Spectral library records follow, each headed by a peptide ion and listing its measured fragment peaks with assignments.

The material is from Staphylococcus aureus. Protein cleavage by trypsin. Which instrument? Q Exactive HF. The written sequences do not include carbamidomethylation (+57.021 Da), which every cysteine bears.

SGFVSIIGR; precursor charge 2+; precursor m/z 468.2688
BEGIN PEAKS
70.066 = 3
72.081 = 9 = Imm-V
86.097 = 13 = Imm-L/I
112.087 = 2 = Imm-R-NH3
117.066 = 3 = a2
120.081 = 100 = Imm-F
129.102 = 1
145.061 = 4 = b2
158.093 = 4 = y1-NH3
159.113 = 1 = int(VS-CO)
172.108 = 2
173.129 = 4 = int(SI-CO)
175.119 = 9 = y1
177.102 = 2 = int(GF-CO)
187.108 = 2 = int(VS)
191.118 = 2
199.181 = 2
201.123 = 5 = int(SI)
205.097 = 2 = int(GF)
213.657 = 1
215.114 = 5 = y2-NH3
219.113 = 2
219.149 = 8 = int(FV-CO)
232.141 = 6 = y2
247.108 = 3
247.145 = 2 = int(FV)
261.156 = 1
282.181 = 3 = int(VSI-H2O)
292.129 = 13 = b3
300.192 = 1 = int(VSI)
314.207 = 1 = int(SII)
328.198 = 6 = y3-NH3
345.225 = 7 = y3
362.203 = 2
458.309 = 7 = y4
527.333 = 1 = y5-H2O
545.341 = 37 = y5
604.331 = 1
644.409 = 16 = y6
END PEAKS
How sure: very high, 99%